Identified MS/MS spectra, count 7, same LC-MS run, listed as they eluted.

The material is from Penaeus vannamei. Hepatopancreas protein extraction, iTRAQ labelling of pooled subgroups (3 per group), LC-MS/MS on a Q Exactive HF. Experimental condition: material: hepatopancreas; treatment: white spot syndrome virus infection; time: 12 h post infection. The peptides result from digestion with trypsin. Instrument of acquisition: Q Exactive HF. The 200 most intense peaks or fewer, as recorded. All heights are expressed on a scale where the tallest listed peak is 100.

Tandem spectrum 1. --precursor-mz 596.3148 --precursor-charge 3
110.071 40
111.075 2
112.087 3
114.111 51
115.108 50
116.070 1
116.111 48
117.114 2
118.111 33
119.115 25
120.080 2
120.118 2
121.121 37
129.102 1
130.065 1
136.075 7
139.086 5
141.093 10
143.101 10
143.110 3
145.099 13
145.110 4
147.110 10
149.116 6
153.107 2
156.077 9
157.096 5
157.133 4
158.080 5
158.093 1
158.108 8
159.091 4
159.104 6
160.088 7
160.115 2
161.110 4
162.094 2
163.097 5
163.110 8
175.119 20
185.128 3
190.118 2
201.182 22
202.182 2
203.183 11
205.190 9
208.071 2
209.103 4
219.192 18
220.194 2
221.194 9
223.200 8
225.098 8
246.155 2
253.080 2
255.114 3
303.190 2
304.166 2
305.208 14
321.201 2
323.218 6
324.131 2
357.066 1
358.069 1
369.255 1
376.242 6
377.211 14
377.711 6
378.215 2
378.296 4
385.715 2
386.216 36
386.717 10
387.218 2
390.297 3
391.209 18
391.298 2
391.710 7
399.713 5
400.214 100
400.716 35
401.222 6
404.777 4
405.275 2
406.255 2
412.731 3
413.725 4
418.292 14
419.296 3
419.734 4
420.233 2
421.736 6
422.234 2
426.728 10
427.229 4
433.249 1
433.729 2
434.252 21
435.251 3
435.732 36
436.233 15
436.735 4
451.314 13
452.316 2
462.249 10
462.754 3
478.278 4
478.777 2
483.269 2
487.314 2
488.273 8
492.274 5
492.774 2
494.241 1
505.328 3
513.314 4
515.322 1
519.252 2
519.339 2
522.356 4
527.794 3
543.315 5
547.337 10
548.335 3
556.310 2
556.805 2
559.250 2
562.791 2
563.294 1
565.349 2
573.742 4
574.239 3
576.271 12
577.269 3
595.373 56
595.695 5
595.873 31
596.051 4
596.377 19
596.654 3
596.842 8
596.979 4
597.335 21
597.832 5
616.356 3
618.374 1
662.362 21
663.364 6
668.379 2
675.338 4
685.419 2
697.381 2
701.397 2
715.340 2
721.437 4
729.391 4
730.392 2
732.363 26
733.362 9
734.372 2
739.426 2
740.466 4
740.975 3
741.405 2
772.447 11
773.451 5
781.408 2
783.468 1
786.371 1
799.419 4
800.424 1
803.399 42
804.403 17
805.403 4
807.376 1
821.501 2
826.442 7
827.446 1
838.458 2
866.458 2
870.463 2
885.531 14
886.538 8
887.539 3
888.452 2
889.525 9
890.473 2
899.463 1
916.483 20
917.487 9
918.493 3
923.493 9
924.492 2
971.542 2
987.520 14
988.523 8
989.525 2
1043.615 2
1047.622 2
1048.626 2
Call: [iTRAQ8plex]-EIN[Deamidated]HAIAGVGTNER as its M+1 isotope (confidence 90%)
Fragment annotation:
110.07	immonium H
111.08	immonium H M+1
112.09	immonium R-NH3
114.11	reporter
115.11	reporter
116.11	reporter
117.11	reporter
118.11	reporter
119.12	reporter
120.12	reporter
121.12	reporter
129.10	int GV-CO
157.10	int GV
157.13	int AI-CO
158.09	y1-NH3
175.12	y1
185.13	int AI
209.10	int HA
304.17	y2
324.13	int N[Deamidated]HA
391.21	b4-H2O^2
391.71	b4-H2O^2 M+1
400.21	b4^2
400.72	b4^2 M+1
406.26	a1
426.73	b5-H2O^2
427.23	b5-H2O^2 M+1
434.25	b1
435.25	b1 M+1
435.73	b5^2
436.23	b5^2 M+1
436.74	b5^2 M+2
483.27	b6-H2O^2
492.27	b6^2
492.77	b6^2 M+1
519.25	y4
519.34	a2
527.79	b7^2
547.34	b2
556.31	b8^2
559.25	y5-NH3
562.79	y11^2
563.29	y11^2 M+1
576.27	y5
577.27	y5 M+1
662.36	b3
663.36	b3 M+1
675.34	y6
715.34	y7-NH3
732.36	y7
733.36	y7 M+1
734.37	y7 M+2
781.41	b4-H2O
786.37	y8-NH3
799.42	b4
800.42	b4 M+1
803.40	y8
804.40	y8 M+1
805.40	y8 M+2
870.46	b5
899.46	y9-NH3
916.48	y9
917.49	y9 M+1
918.49	y9 M+2
987.52	y10
988.52	y10 M+1
989.53	y10 M+2

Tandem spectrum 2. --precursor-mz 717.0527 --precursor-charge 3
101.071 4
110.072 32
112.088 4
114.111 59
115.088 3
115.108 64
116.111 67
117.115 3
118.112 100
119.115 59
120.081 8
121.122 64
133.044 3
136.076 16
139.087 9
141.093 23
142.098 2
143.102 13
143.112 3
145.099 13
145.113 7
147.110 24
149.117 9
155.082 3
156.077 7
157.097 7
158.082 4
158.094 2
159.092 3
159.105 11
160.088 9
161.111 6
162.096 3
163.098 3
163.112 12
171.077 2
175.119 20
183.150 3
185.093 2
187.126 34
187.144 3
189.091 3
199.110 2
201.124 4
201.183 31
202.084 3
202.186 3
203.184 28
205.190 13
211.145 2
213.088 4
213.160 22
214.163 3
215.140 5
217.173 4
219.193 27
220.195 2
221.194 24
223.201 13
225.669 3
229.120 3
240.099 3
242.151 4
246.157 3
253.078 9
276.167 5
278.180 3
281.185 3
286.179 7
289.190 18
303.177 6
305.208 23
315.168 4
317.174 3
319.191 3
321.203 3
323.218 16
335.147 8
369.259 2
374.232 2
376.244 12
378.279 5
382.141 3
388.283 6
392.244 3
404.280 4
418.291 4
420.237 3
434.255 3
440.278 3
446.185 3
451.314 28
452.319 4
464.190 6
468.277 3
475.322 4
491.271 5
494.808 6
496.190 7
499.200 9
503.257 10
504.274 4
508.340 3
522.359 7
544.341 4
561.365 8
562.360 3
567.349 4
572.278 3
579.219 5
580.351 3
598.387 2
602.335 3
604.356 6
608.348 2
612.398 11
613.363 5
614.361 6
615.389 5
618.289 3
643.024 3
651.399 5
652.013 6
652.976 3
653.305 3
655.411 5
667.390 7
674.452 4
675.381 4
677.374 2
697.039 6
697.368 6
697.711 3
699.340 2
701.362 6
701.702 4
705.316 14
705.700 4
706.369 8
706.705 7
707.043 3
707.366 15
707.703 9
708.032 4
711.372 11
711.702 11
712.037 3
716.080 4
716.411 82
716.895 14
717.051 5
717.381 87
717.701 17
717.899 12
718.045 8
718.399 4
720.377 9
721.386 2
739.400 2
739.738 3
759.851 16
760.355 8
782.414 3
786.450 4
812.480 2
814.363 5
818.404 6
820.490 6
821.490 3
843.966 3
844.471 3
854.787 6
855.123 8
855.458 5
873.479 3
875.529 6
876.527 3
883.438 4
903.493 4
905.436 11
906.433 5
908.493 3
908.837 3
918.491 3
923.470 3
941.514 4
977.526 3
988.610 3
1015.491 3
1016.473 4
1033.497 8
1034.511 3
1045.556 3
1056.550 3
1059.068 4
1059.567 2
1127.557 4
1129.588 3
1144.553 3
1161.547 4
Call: K[iTRAQ8plex]QISNLQQSISDAEQR (confidence 90%)
Fragment annotation:
101.07	immonium Q
112.09	immonium R-NH3
114.11	reporter
115.11	reporter
116.11	reporter
117.12	reporter
118.11	reporter
119.12	reporter
121.12	reporter
158.09	y1-NH3
175.12	y1
281.19	b2^2
303.18	y2
494.81	b6^2
503.26	y4
544.34	b2-NH3
561.37	b2
572.28	y10-H2O^2
614.36	b8-NH3^2
618.29	y5
674.45	b3
705.32	y6
711.37	precursor-NH3^3
711.70	precursor-NH3^3 M+1
712.04	precursor-NH3^3 M+2
818.40	y7
875.53	b5
876.53	b5 M+1
905.44	y8
906.43	y8 M+1
988.61	b6
1015.49	y9-H2O
1016.47	y9-NH3
1033.50	y9
1161.55	y10

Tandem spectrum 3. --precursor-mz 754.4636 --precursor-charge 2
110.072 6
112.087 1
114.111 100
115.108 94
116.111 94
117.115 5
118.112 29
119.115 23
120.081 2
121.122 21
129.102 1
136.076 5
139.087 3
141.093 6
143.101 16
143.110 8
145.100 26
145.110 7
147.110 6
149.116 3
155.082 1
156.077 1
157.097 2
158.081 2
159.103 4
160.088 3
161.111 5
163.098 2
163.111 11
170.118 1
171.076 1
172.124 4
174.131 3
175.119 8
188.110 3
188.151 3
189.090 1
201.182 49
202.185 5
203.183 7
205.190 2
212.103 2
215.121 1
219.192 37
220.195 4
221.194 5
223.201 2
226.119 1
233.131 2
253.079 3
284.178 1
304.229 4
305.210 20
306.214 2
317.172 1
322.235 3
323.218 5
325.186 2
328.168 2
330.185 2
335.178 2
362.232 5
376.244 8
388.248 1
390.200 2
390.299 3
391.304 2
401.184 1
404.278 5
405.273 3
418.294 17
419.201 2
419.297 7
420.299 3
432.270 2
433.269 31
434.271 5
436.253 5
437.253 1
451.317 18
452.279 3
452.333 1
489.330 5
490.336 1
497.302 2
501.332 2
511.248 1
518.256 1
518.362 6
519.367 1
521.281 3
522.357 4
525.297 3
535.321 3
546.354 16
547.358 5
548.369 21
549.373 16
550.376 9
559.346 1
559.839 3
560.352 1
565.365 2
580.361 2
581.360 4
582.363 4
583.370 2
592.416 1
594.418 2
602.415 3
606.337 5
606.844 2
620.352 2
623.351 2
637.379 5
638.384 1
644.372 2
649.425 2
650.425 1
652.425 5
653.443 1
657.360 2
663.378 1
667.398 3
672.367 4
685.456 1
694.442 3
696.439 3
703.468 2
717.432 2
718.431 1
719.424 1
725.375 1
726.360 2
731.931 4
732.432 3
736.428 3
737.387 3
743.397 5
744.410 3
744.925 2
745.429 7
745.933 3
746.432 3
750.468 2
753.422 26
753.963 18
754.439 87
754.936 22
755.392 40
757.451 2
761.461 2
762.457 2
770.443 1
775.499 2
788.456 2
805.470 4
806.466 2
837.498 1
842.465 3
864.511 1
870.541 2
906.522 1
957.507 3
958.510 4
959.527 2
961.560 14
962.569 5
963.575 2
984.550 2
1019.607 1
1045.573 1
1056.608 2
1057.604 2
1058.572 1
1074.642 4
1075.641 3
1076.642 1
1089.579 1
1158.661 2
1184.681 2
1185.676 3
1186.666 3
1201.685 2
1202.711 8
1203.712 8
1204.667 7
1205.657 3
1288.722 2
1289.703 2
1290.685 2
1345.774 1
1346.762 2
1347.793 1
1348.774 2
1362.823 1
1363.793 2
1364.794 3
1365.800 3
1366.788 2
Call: [iTRAQ8plex]-QLPNLGEK[iTRAQ8plex] as its M+1 isotope (confidence 99%)
Fragment annotation:
114.11	reporter
115.11	reporter
116.11	reporter
117.12	reporter
118.11	reporter
119.12	reporter
121.12	reporter
305.21	intact tag
306.21	intact tag M+1
405.27	a1
433.27	b1
434.27	b1 M+1
451.32	y1
518.36	a2
519.37	a2 M+1
546.35	b2
547.36	b2 M+1
580.36	y2
581.36	y2 M+1
620.35	y3-NH3
637.38	y3
638.38	y3 M+1
750.47	y4
757.45	b4
864.51	y5
870.54	b5
961.56	y6
962.57	y6 M+1
963.58	y6 M+2
1056.61	b7
1057.60	b7 M+1
1074.64	y7
1075.64	y7 M+1
1076.64	y7 M+2

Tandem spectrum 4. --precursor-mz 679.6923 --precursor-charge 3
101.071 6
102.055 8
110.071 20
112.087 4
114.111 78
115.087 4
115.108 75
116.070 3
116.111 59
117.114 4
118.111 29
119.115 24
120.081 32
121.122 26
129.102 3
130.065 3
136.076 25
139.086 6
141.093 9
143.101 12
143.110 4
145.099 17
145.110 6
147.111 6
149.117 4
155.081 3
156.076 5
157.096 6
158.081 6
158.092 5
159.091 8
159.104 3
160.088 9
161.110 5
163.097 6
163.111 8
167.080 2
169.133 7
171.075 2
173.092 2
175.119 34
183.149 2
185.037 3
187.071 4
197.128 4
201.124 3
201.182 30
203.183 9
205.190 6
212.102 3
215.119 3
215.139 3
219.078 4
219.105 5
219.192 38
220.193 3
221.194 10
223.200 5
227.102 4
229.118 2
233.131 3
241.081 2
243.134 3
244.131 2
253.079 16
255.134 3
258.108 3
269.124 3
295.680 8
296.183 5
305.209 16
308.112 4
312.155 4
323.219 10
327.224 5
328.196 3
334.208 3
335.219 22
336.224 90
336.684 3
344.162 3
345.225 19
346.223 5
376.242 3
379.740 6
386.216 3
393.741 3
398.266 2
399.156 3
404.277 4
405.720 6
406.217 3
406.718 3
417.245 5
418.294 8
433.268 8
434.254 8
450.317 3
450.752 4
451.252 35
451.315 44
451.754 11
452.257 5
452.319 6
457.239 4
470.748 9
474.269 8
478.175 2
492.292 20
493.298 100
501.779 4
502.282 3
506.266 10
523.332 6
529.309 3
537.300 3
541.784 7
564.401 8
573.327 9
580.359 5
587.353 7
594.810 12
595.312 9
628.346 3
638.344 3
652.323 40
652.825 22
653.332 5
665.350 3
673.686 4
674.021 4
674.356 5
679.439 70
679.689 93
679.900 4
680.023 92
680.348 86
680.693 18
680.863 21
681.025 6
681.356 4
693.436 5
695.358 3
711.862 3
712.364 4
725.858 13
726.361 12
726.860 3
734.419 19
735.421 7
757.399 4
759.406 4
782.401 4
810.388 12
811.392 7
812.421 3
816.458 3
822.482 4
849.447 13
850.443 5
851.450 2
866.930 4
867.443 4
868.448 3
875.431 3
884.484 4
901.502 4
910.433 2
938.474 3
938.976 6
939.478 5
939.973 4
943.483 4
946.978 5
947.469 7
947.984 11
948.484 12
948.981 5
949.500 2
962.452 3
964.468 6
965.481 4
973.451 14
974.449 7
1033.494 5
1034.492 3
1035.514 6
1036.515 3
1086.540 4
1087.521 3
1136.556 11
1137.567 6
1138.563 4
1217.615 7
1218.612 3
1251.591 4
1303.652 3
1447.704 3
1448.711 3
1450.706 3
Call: [iTRAQ8plex]-Q[Deamidated]RPVDTADDFIEGLR (confidence 99%)
Fragment annotation:
102.06	immonium E
112.09	immonium R-NH3
114.11	reporter
115.11	reporter
116.11	reporter
117.11	reporter
118.11	reporter
119.12	reporter
121.12	reporter
158.09	y1-NH3
175.12	y1
295.68	b2^2
296.18	b2^2 M+1
312.16	int PVD
328.20	y3-NH3
345.23	y3
393.74	b4^2
434.25	b1
451.25	b5^2
451.75	b5^2 M+1
452.26	b5^2 M+2
457.24	y4-NH3
474.27	y4
501.78	b6^2
502.28	b6^2 M+1
537.30	b7^2
573.33	b2-NH3
587.35	y5
594.81	b8^2
595.31	b8^2 M+1
652.32	b9^2
652.83	b9^2 M+1
653.33	b9^2 M+2
673.69	precursor-H2O^3
674.02	precursor-H2O^3 M+1
674.36	precursor-H2O^3 M+2
679.69	precursor^3
680.02	precursor^3 M+1
725.86	b10^2
726.36	b10^2 M+1
726.86	b10^2 M+2
734.42	y6
735.42	y6 M+1
782.40	b11^2
849.45	y7
850.44	y7 M+1
851.45	y7 M+2
866.93	b13-NH3^2
875.43	b13^2
884.48	b5-NH3
901.50	b5
964.47	y8
1035.51	y9
1036.52	y9 M+1
1136.56	y10
1137.57	y10 M+1
1138.56	y10 M+2
1251.59	y11
1303.65	b9
1447.70	y13
1448.71	y13 M+1
1450.71	b10

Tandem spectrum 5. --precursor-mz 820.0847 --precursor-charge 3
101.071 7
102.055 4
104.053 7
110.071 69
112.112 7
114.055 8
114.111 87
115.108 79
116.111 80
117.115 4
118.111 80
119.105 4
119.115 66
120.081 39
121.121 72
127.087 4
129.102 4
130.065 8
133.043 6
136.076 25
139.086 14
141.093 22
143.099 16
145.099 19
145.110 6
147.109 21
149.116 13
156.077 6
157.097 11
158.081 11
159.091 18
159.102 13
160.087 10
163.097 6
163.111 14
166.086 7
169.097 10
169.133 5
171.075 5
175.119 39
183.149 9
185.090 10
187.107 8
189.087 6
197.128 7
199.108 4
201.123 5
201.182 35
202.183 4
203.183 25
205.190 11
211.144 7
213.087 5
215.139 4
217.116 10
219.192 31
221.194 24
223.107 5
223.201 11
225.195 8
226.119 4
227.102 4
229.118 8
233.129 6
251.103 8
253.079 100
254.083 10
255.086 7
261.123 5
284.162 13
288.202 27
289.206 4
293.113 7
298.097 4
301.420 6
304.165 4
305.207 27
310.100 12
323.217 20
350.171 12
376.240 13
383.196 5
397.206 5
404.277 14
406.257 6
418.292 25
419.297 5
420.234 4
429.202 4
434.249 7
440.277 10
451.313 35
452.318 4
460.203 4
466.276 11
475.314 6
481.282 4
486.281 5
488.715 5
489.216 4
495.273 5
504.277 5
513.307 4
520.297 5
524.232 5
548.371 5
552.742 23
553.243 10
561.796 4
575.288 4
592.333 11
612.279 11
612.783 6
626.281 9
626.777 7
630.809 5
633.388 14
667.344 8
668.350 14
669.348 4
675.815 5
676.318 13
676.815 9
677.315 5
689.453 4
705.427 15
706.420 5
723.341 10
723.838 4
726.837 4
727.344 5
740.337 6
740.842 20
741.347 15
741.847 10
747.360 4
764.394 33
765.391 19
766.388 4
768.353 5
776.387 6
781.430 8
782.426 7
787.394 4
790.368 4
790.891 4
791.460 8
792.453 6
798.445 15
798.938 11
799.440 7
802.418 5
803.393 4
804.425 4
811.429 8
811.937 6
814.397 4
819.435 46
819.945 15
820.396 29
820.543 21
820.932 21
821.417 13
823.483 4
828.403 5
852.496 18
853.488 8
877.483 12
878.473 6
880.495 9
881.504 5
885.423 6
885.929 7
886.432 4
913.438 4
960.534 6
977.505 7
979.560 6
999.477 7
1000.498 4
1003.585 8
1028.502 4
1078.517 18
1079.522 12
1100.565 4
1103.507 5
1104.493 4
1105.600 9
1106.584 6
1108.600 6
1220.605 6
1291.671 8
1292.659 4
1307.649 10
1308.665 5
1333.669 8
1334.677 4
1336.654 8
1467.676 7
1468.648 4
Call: [iTRAQ8plex]-TWLFHC[Carbamidomethyl]SDEVIPYSELR as its M+2 isotope (confidence 99%)
Fragment annotation:
102.06	immonium E
110.07	immonium H
114.11	reporter
115.11	reporter
116.11	reporter
117.12	reporter
118.11	reporter
119.11	reporter
119.12	reporter
121.12	reporter
133.04	immonium C(cam)
136.08	immonium Y
159.09	immonium W
175.12	y1
288.20	y2
289.21	y2 M+1
406.26	b1
486.28	b5-H2O^2
495.27	b5^2
504.28	y4
575.29	b6^2
592.33	b2
667.34	y5
668.35	y5 M+1
669.35	y5 M+2
676.32	b8^2
676.82	b8^2 M+1
677.32	b8^2 M+2
705.43	b3
740.84	b9^2
741.35	b9^2 M+1
741.85	b9^2 M+2
747.36	y6-NH3
764.39	y6
765.39	y6 M+1
766.39	y6 M+2
790.37	b10^2
852.50	b4
877.48	y7
1105.60	y9
1220.61	y10
1307.65	y11
1467.68	y12

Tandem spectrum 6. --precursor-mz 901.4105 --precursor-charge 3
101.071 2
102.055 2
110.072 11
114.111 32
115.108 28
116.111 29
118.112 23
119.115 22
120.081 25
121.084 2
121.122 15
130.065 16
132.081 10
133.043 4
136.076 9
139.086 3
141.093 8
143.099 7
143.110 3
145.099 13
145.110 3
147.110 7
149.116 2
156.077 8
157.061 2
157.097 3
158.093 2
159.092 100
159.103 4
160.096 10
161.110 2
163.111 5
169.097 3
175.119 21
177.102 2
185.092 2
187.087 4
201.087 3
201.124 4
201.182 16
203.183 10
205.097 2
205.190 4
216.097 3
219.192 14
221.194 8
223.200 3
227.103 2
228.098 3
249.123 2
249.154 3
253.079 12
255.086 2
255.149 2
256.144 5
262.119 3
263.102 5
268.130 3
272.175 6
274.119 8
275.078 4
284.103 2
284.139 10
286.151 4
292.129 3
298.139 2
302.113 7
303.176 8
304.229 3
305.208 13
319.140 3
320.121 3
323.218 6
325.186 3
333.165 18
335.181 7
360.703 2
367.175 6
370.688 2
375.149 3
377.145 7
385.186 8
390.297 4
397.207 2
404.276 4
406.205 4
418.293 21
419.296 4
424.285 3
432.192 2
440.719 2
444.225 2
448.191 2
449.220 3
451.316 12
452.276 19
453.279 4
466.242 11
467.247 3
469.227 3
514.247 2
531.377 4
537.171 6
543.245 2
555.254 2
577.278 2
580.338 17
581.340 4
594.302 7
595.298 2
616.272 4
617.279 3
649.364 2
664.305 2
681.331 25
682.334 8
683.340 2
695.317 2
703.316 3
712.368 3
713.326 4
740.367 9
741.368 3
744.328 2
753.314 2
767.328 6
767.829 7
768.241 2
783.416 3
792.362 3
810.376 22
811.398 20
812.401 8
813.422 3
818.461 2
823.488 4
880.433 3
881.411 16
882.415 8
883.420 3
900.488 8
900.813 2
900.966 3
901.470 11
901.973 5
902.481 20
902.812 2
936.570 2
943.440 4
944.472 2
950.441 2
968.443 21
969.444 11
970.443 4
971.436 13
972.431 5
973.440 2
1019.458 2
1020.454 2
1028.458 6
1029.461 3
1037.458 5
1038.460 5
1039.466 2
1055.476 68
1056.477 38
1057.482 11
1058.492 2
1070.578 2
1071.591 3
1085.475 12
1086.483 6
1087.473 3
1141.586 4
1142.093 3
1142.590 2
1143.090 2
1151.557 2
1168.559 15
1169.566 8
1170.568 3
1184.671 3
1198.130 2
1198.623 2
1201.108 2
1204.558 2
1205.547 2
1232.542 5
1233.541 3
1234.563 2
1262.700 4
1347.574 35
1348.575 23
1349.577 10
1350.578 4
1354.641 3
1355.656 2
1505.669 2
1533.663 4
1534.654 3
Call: [iTRAQ8plex]-FQC[Carbamidomethyl]AC[Carbamidomethyl]GGFDWISSAESQYQR as its M+1 isotope (confidence 99%)
Fragment annotation:
101.07	immonium Q
102.06	immonium E
114.11	reporter
115.11	reporter
116.11	reporter
118.11	reporter
119.12	reporter
121.12	reporter
133.04	immonium C(cam)
136.08	immonium Y
158.09	y1-NH3
159.09	immonium W
160.10	immonium W M+1
175.12	y1
177.10	int GF-CO
201.09	int AE
201.12	int IS
205.10	int GF
216.10	int SQ
262.12	int GGF
263.10	int FD
274.12	int DW-CO
275.08	int C[Carbamidomethyl]GG
286.15	y2-NH3
292.13	int QY
302.11	int DW
303.18	y2
320.12	int GFD
375.15	int SSAE
377.15	int GGFD
424.29	a1
449.22	y3-NH3
452.28	b1
453.28	b1 M+1
466.24	y3
467.25	y3 M+1
577.28	y4-NH3
580.34	b2
581.34	b2 M+1
594.30	y4
664.31	y5-NH3
681.33	y5
682.33	y5 M+1
683.34	y5 M+2
712.37	a3
740.37	b3
741.37	b3 M+1
783.42	a4
792.36	y6-H2O
810.38	y6
811.40	b4
812.40	b4 M+1
881.41	y7
882.42	y7 M+1
883.42	y7 M+2
943.44	a5
950.44	y8-H2O
968.44	y8
969.44	y8 M+1
970.44	y8 M+2
971.44	b5
972.43	b5 M+1
973.44	b5 M+2
1028.46	b6
1029.46	b6 M+1
1037.46	y9-H2O
1038.46	y9-H2O M+1
1039.47	y9-H2O M+2
1055.48	y9
1056.48	y9 M+1
1057.48	a7
1058.49	a7 M+1
1085.48	b7
1086.48	b7 M+1
1168.56	y10
1169.57	y10 M+1
1170.57	y10 M+2
1204.56	a8
1232.54	b8
1233.54	b8 M+1
1347.57	b9
1348.58	b9 M+1
1349.58	b9 M+2
1350.58	b9 M+3
1354.64	y11
1355.66	y11 M+1
1505.67	a10
1533.66	b10
1534.65	b10 M+1

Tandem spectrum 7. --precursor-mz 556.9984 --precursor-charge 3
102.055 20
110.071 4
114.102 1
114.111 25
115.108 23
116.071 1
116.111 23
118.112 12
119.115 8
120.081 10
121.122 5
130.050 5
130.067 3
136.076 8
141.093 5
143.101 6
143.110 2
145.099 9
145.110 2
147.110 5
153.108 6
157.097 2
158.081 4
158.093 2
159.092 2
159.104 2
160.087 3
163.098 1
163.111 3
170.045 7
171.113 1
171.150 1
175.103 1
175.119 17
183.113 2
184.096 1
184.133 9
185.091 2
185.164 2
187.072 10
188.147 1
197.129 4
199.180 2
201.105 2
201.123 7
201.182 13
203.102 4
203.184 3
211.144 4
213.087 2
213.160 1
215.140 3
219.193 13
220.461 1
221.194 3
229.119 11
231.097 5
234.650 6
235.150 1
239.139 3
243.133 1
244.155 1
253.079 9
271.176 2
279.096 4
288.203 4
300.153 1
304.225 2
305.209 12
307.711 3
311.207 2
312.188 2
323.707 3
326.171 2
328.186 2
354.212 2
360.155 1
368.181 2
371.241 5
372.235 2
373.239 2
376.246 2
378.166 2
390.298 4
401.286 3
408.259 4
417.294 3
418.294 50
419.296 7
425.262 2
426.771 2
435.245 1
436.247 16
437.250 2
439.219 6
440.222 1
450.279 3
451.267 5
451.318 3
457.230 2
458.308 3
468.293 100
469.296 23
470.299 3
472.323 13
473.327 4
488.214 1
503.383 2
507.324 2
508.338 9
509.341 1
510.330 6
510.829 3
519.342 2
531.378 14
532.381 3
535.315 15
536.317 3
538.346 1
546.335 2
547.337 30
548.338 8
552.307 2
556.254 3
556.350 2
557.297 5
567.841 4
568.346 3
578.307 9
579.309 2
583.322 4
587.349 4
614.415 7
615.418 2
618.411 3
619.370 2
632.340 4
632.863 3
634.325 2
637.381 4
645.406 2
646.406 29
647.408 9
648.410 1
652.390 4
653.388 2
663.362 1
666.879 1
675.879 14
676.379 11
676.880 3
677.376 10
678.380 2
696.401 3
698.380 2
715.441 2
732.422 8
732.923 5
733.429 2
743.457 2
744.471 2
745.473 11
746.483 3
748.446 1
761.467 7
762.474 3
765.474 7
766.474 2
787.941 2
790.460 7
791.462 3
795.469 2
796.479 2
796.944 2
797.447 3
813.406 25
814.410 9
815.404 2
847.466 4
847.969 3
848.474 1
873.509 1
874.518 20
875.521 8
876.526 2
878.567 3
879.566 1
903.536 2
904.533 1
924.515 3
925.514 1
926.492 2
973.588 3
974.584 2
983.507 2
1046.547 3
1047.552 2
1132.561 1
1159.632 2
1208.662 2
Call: [iTRAQ8plex]-LEVVEVLDPPVR (confidence 99%)
Fragment annotation:
102.06	immonium E
114.10	reporter
114.11	reporter
115.11	reporter
116.11	reporter
118.11	reporter
119.12	reporter
121.12	reporter
158.09	y1-NH3
175.12	y1
234.65	y4^2
235.15	y4^2 M+1
326.17	int LDP
328.19	int EVV
354.21	y3-NH3
371.24	y3
390.30	a1
418.29	b1
419.30	b1 M+1
450.28	y4-H2O
451.27	y4-NH3
457.23	int EVVE
468.29	y4
469.30	y4 M+1
470.30	y4 M+2
519.34	a2
547.34	b2
548.34	b2 M+1
583.32	y5
618.41	a3
646.41	b3
647.41	b3 M+1
648.41	b3 M+2
696.40	y6
745.47	b4
746.48	b4 M+1
795.47	y7
796.48	y7 M+1
874.52	b5
875.52	b5 M+1
876.53	b5 M+2
924.52	y8
925.51	y8 M+1
973.59	b6
974.58	b6 M+1